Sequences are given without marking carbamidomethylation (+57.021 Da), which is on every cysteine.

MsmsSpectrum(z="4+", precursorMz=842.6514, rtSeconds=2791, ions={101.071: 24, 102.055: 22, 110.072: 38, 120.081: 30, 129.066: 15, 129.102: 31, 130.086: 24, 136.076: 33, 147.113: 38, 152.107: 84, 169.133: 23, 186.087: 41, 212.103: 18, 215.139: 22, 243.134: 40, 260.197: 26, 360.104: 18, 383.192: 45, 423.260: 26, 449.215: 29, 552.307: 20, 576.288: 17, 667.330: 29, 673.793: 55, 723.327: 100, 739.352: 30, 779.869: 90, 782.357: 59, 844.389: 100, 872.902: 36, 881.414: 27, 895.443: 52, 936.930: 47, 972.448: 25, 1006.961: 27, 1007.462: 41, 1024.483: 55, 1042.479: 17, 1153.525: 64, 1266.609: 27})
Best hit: DK[Crotonyl]HMTADAAAHEVIEGQASALEELDDEYLK
Est. probability: 0.90
PTMs: crotonylation on K2
Elemental formula: C144H223N37O54S
Calculated mass: 3366.5562 Da
Error: +6.0 ppm
Share of listed intensity explained: 83%
Backbone bonds with an ion: 18 of 29
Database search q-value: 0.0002
Protein: Phosphoenolpyruvate-protein phosphotransferase (ptsI, P08839)
Position in protein: 95-124
Fragment assignments: 147.113 -> y1, 260.197 -> y2, 423.260 -> y3, 552.307 -> y4, 667.330 -> y5, 782.357 -> y6, 895.443 -> y7, 1024.483 -> y8, 1153.525 -> y9, 1266.609 -> y10, 449.215 -> b3, 673.793 -> b12++, 723.327 -> b13++, 779.869 -> b14++, 844.389 -> b15++, 872.902 -> b16++, 936.930 -> b17++, 972.448 -> b18++, 129.102 -> y1-H2O, 130.086 -> y1-NH3, 1007.462 -> y8-NH3, 739.352 -> y13-H2O++, 1006.961 -> b19-H2O++, 1042.479 -> b20-H2O++, 186.087 -> int GQ, 215.139 -> int IE-CO, 243.134 -> int IE, 360.104 -> int DDE, 101.071 -> imm(Q), 102.055 -> imm(E), 110.072 -> imm(H), 136.076 -> imm(Y)

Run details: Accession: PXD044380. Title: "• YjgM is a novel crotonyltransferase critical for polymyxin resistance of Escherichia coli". The sample is from Escherichia coli. Experimental condition: material: whole-cell protein; genotype: wild type; extract: crotonyl-lysine peptide enrichment. Protease used: trypsin. Instrument: Q Exactive, HCD.